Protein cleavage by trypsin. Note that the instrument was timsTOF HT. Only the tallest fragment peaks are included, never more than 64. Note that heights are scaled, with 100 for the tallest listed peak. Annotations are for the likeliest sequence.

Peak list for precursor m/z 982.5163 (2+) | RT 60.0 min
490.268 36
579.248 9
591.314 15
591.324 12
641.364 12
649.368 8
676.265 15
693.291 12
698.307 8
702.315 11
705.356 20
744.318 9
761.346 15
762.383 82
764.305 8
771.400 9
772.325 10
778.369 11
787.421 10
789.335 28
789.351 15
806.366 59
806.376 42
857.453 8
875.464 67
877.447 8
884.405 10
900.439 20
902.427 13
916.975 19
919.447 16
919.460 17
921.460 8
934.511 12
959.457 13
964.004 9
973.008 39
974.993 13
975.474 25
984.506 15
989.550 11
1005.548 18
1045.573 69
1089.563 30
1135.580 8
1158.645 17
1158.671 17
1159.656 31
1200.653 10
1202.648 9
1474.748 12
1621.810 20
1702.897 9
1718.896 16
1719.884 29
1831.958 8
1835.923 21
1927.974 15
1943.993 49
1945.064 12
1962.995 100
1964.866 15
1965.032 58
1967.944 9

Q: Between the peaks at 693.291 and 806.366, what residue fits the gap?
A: The gap is 113.075, which matches leucine or isoleucine (L/I), residue mass 113.084.

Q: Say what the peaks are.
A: 490.268 (y4), 579.248 (b5), 591.314 (y5), 641.364 (y6-CH4SO), 676.265 (b6-NH3), 693.291 (b6), 705.356 (y6), 762.383 (y7), 778.369 (a7), 789.335 (b7-NH3), 806.366 (b7), 857.453 (y8-H2O), 875.464 (y8), 902.427 (b8-NH3), 919.447 (b8), 959.457 (b9-NH3), 1045.573 (y10), 1089.563 (b10), 1158.645 (y11), 1202.648 (b11), 1474.748 (b14)

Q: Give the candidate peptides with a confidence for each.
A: SNVYDNILGLIGNTPM[Oxidation]VK 99%

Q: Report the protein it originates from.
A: Cysteine synthase family protein (D1632_11580, A0A3M7L8C9), residues 2 to 19; the same sequence is also encoded elsewhere (other genes: 2).

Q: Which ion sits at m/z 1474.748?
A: Assignment for m/z 1474.748: b14, i.e. the first 14 residues (SNVYDNILGLIGNT), charge 1+.

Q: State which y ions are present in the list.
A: y4, y5, y6, y7, y8, y10 and y11.

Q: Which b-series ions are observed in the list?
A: b5, b6, b7, b8, b10, b11 and b14.